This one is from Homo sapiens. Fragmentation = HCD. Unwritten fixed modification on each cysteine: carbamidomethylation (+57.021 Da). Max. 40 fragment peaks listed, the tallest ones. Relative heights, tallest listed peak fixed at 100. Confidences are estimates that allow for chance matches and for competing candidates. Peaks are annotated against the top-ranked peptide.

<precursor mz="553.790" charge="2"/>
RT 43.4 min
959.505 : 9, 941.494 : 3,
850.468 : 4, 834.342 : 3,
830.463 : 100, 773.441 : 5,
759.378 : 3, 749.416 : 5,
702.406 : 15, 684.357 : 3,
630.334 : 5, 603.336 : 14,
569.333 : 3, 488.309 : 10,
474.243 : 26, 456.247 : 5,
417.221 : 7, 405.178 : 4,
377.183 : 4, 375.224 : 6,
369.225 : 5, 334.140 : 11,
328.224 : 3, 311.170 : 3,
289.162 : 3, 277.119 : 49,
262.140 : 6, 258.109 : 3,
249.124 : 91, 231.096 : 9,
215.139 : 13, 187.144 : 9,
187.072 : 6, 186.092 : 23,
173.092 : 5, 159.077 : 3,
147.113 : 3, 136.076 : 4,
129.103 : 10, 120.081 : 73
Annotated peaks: y8 = 830.463, a2 = 249.124, imm(F) = 120.081, b2 = 277.119, y6 = 702.406, y5 = 603.336, b3 = 334.140, y4 = 488.309, y1-H2O = 129.103, y9 = 959.505, y2 = 262.140, int(EG) = 187.072, y3 = 375.224, y7 = 773.441, b4 = 405.178, a4 = 377.183, int(EGA) = 258.109, int(EG-CO) = 159.077, y9-H2O = 941.494, y1 = 147.113
Call: FEGAVDLLDK (prob. 99%)
Molecular formula: C50H79N11O17
Matched intensity: 75%
Backbone bonds with an ion: 9 of 9
Protein: Exocyst complex component 8 (EXOC8, Q8IYI6)
Position in protein: 353-362